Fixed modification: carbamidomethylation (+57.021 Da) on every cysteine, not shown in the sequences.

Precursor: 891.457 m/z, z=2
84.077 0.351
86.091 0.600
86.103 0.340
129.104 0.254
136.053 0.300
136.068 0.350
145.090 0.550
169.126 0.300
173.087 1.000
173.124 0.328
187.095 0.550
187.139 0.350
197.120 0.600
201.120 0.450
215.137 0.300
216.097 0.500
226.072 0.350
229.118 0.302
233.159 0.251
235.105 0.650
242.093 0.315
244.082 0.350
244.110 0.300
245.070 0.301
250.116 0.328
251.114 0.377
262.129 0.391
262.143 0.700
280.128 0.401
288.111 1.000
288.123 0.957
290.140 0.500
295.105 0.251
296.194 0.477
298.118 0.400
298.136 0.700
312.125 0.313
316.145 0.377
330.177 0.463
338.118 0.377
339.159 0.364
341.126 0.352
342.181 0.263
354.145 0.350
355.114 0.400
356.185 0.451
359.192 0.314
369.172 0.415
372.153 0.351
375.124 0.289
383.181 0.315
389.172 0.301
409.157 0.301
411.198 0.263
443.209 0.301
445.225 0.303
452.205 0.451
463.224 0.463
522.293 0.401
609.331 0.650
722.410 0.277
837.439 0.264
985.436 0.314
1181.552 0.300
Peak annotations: y2 +DK (262.14), y4 +FI (522.29), y5 +S (609.33), y6 +I (722.41), y7 +D (837.44), y10 +SQE (1181.55), b3 +TAD (288.12), y1-H2O (129.10), b4-H2O (369.17)
Proposed sequence: TADVTLSQEDISFIDK, probability 0.90
Modified residues: none | Explained intensity: 16% | Cleavages seen: 7 of 15 | Stretches of unproven order: T1-D3, V4-L6, S7-E9, F13-I14, D15-K16

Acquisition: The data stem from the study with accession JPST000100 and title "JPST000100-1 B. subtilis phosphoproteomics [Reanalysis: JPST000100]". This one is from Bacillus subtilis. The sample: extract: phosphopeptide enrichment. The proteins were cleaved with trypsin. The spectra were recorded on TripleTOF 5600.